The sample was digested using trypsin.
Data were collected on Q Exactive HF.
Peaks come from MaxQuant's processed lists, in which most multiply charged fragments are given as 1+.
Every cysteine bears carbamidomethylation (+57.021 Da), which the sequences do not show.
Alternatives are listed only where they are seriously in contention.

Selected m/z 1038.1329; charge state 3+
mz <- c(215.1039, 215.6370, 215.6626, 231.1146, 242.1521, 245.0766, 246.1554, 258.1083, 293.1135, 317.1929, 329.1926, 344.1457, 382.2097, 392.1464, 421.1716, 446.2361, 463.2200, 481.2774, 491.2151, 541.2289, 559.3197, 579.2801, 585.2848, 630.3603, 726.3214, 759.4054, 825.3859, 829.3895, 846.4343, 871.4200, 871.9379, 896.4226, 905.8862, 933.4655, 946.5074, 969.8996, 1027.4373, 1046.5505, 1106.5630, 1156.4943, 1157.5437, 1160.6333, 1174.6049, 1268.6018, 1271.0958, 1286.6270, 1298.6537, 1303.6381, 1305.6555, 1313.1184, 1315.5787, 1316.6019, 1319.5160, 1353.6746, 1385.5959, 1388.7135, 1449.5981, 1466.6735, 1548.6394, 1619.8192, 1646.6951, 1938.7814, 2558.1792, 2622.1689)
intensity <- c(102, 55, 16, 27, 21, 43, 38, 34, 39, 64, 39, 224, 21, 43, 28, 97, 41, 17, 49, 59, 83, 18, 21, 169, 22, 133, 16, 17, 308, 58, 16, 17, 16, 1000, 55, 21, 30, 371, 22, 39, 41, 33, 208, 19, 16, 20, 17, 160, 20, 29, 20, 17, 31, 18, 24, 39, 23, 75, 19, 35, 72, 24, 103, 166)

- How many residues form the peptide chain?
  Length: 27 residues.

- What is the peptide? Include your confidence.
  VDEFPLCAHM[Oxidation]VSDEYEQLSSEALEAAR (0.98)

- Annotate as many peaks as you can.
  246.16 (y(2) +AR) | 317.19 (y(3) +A) | 446.24 (y(4) +E) | 559.32 (y(5) +L) | 630.36 (y(6) +A) | 759.41 (y(7) +E) | 846.43 (y(8) +S) | 933.47 (y(9) +S) | 1046.55 (y(10) +L) | 1174.60 (y(11) +Q) | 1303.64 (y(12) +E) | 2622.17 (y(23)) | 215.10 (b(2) +VD) | 344.15 (b(3) +E) | 491.22 (b(4) +F) | 1315.58 (b(11)) | 1646.70 (b(14) +SDE) | 1938.78 (b(16) +YE) | 969.90 (b(16)++) | 1286.63 (y(12)-NH3) | 2558.18 (y(23)-CH4SO) | 463.22 (a(4)) | 242.15 (int QL) | 245.08 (int DE) | 258.11 (int EQ) | 293.11 (int EY) | 392.15 (int DEF) | 421.17 (int YEQ)

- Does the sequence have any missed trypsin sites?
  No, none.

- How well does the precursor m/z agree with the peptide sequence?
  Calculated m/z: 1038.1340; error: -1.0 ppm.

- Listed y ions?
  y2, y3, y4, y5, y6, y7, y8, y9, y10, y11, y12 and y23.

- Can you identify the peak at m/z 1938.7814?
  The peak at m/z 1938.7814 is b(16): the first 16 residues (VDEFPLCAHMVSDEYE), charge 1+.